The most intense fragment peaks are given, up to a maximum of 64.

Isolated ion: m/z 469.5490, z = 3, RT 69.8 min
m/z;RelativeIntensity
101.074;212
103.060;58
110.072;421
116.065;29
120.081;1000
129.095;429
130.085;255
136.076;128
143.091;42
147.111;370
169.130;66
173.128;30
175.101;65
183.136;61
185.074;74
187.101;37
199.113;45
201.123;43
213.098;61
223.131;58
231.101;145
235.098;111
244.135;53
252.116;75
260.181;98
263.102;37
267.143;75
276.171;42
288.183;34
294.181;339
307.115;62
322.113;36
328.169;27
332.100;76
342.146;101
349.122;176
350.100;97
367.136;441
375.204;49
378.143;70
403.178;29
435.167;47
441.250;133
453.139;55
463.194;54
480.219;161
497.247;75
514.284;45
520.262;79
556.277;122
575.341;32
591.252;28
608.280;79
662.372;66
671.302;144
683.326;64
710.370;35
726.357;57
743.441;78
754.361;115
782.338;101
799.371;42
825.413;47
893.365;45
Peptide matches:
* DNHLQQDDFFK	99%
Mods: none
Formula: C62H87N17O21
Share of listed intensity explained: 54%
Measured neutral mass: 1405.625 Da
Order taken from the database: D1-H3
Assigned peaks: imm(H) (110.072), imm(F) (120.081), y1-NH3 (130.085), y1 (147.111), internal-DF (263.102), y2-H2O (276.171), y2 (294.181), b3-H2O (349.122), b3 (367.136), y3 (441.250), b4-NH3 (463.194), b4 (480.219), y4 (556.277), b5-NH3 (591.252), b5 (608.280), y5 (671.302), y6-NH3 (782.338), y6 (799.371)

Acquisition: Sample from Campylobacter jejuni subsp. jejuni 81116. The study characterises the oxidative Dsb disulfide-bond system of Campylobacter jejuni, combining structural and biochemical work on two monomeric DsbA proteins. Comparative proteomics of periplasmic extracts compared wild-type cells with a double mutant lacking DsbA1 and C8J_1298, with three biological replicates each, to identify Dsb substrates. Sample conditions: strain: 81116; genome: CP000814; material: cells; extract: periplasmic proteins (osmotic shock, TCA precipitation); medium: BHI with 5% fetal bovine serum; time: 16-18 h; setting: microaerobic, 37 °C. Proteolytic enzyme: trypsin. These spectra were measured on Q Exactive.